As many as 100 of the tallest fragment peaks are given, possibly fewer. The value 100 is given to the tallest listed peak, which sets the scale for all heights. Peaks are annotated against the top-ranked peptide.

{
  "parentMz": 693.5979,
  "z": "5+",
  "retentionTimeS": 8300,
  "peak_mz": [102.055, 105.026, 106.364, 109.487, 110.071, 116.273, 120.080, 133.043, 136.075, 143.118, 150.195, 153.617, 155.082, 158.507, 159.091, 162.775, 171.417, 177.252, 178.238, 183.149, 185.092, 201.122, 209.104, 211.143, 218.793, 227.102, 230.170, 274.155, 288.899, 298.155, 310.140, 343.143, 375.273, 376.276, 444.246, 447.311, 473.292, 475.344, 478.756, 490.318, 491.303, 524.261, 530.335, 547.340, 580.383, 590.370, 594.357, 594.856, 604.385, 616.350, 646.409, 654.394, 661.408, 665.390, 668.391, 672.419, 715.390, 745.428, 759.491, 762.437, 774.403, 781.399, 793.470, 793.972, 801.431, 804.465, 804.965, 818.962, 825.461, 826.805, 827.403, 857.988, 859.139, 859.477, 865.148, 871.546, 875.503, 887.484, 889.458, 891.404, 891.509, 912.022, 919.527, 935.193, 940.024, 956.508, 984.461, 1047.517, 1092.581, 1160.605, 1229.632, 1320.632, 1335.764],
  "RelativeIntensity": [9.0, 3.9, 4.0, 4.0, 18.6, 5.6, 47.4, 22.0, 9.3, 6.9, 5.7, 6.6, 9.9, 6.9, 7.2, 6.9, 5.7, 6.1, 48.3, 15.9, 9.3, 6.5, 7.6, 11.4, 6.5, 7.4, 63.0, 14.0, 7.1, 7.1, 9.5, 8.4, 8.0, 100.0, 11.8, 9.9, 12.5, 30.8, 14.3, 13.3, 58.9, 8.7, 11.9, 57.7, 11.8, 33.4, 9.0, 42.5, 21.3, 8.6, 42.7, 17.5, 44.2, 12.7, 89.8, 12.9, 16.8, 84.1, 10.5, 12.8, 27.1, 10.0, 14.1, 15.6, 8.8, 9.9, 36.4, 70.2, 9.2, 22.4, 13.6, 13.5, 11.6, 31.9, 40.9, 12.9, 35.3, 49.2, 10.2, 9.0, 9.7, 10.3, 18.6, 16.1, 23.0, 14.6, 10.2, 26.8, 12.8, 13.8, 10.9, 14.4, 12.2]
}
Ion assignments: y1 +K[TMT6plex] 376.276, y2 +D 491.303, y3 +V 590.370, y4 +A 661.408, y6 +PL 871.546, y8++ +K[TMT6plex]D 672.419, y10++ +NQ 793.470, y11++ +E 857.988, b5++ 530.335, b6++ +E 594.856, b7 +F 1335.764, b7++ 668.391, b9++ +PG 745.428, b10++ +F 818.962, b11++ +L 875.503, b12++ +E 940.024, b15+++ +NQK[TMT6plex] 826.805, b16+++ +D 865.148, b18+++ +PL 935.193, y2-H2O 473.292, internal-PG 155.082, internal-PL-CO 183.149, internal-PL 211.143, internal-EK[TMT6plex]E 616.350, internal-NQK[TMT6plex]D 715.390, E immonium 102.055, F immonium 120.080, tag ion 230.170, y10++ iso1 793.972
Ranking:
1. [TMT6plex]-VLMEK[TMT6plex]EFPGFLENQK[TMT6plex]DPLAVDK[TMT6plex] [0.99]
Modifications: a TMT 6/10/11-plex tag on the N-terminus, a TMT 6/10/11-plex tag on K5, a TMT 6/10/11-plex tag on K15 and a TMT 6/10/11-plex tag on K22
Intensity explained: 51%
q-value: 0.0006

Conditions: Origin (species): Felis catus. Recorded for this sample: material: kidney medulla. Protein cleavage by trypsin. Which instrument? Orbitrap Fusion Lumos.